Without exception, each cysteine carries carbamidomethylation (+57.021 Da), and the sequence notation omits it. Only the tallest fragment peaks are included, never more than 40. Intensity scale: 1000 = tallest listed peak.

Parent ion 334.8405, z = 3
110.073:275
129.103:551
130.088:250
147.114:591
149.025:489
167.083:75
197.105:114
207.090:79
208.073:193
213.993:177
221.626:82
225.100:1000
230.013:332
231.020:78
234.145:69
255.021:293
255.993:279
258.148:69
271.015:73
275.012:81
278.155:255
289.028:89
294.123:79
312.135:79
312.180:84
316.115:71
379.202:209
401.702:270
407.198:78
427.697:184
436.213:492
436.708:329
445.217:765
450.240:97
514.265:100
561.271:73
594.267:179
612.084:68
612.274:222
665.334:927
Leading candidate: LSHSQATMK - firm, 99%
Mods: none
Chemical formula: C41H71N13O14S
Monoisotopic mass: 1001.4964 Da
Error: +3.2 ppm
Intensity explained: 64%
Protein match: Platelet-derived growth factor receptor beta (PDGFRB, P09619)
Residues: 622-630
Organism: Homo sapiens
Order not fixed by the main ion series: S4-Q5
Identified fragments:
110.073:275 = immonium H
129.103:551 = y1-H2O
130.088:250 = y1-NH3
147.114:591 = y1
149.025:489 = unassigned
167.083:75 = unassigned
197.105:114 = int SH-CO
207.090:79 = int SH-H2O
208.073:193 = unassigned
213.993:177 = unassigned
221.626:82 = unassigned
225.100:1000 = int SH
230.013:332 = unassigned
231.020:78 = unassigned
234.145:69 = unassigned
255.021:293 = unassigned
255.993:279 = unassigned
258.148:69 = unassigned
271.015:73 = unassigned
275.012:81 = unassigned
278.155:255 = y2
289.028:89 = unassigned
294.123:79 = unassigned
312.135:79 = unassigned
312.180:84 = unassigned
316.115:71 = unassigned
379.202:209 = y3
401.702:270 = y7++
407.198:78 = unassigned
427.697:184 = unassigned
436.213:492 = y8-H2O++
436.708:329 = y8-NH3++
445.217:765 = y8++
450.240:97 = y4
514.265:100 = unassigned
561.271:73 = y5-NH3
594.267:179 = unassigned
612.084:68 = unassigned
612.274:222 = unassigned
665.334:927 = y6

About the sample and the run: Sample organism: Homo sapiens. Fragmentation technique: HCD.